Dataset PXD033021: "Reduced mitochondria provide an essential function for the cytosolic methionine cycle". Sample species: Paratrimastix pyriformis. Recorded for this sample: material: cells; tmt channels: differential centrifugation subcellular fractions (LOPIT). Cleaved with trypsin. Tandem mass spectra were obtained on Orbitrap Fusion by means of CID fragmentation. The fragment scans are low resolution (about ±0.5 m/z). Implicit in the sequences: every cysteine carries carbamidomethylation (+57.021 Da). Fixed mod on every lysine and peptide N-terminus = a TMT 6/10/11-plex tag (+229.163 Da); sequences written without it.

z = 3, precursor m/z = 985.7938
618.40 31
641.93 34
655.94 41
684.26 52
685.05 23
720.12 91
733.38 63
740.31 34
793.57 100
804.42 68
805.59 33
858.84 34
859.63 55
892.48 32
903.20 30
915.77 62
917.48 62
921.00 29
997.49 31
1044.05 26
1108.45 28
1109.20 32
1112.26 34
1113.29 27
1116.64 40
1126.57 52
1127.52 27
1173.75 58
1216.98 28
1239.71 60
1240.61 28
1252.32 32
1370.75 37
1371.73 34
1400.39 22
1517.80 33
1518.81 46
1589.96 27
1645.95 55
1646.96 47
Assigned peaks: {"740.31": "y6+", "997.49": "y8+", "1126.57": "y9+", "1239.71": "y10+", "1370.75": "y11+", "1517.80": "y12+", "1645.95": "y14+", "1112.26": "y20++", "618.40": "b4+", "733.38": "b5+", "804.42": "b6+", "917.48": "b7+", "1116.64": "b9+", "1173.75": "b10+", "655.94": "b11++", "684.26": "b12++", "720.12": "b13++", "793.57": "b14++", "858.84": "b15++", "915.77": "b16++", "1044.05": "b18++", "1216.98": "b21++", "1252.32": "b22++", "1108.45": "b19++ or y9-H2O+", "805.59": "b6+ 13C", "1127.52": "y9+ 13C", "1240.61": "y10+ 13C", "1371.73": "y11+ 13C", "1646.96": "y14+ 13C"}
Proposed peptide: AAMDDAIAQGHGAFMLEQESEAMFR
Probability correct: 99%
Modified residues: only the fixed ones; Theoretical neutral mass: 2954.3564 Da; Matched intensity: 79%; Backbone bonds with an ion: 17 of 24; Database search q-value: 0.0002; Source protein: Mast cell surface antigen-1 (PAPYR_2747, A0ABQ8UVW8); Protein's organism: Paratrimastix pyriformis